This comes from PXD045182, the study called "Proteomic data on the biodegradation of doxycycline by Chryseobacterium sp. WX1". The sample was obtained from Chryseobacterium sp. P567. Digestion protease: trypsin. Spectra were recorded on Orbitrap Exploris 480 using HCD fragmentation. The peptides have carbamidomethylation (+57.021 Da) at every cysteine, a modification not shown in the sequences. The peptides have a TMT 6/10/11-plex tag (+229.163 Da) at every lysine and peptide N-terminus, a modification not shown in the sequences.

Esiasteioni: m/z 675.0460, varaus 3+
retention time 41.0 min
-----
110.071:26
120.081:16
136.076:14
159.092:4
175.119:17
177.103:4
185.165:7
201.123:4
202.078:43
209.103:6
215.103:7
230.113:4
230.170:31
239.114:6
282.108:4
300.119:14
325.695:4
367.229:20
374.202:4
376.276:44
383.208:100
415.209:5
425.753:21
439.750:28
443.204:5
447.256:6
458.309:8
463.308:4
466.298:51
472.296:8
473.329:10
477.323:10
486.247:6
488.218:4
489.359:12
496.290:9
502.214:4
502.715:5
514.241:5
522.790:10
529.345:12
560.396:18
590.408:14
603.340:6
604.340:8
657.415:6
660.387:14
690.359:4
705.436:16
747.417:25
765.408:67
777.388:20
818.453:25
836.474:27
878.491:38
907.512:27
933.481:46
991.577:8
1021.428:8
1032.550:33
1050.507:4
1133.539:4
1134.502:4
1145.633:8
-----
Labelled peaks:
175.119  y1 +R
458.309  y4 +ALV
529.345  y5 +A
660.387  y6 +M
747.417  y7 +S
818.453  y8 +A
933.481  y9 +D
1032.550  y10 +V
1145.633  y11 +I
367.229  b1 +H
466.298  b2 +V
325.695  b4++ +PS
765.408  b5 +D
383.208  b5++
878.491  b6 +I
439.750  b6++
991.577  b7 +I
496.290  b7++
603.340  b9++ +VD
374.202  b5-H2O++
215.103  internal VD
282.108  internal PSD-H2O
300.119  internal PSD
110.071  immonium H
230.170  intact tag
Top candidate: HVPSDIIVDASMAALVR (almost certain)
Modified residues: only the fixed ones
Molecular formula: C86[13C]4H152N23[15N]O26S
Precursor error: +1.3 ppm
Matched intensity: 59%
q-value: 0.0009
Precursor neutral mass: 2022.116 Da
Termini: one end was not made by the enzyme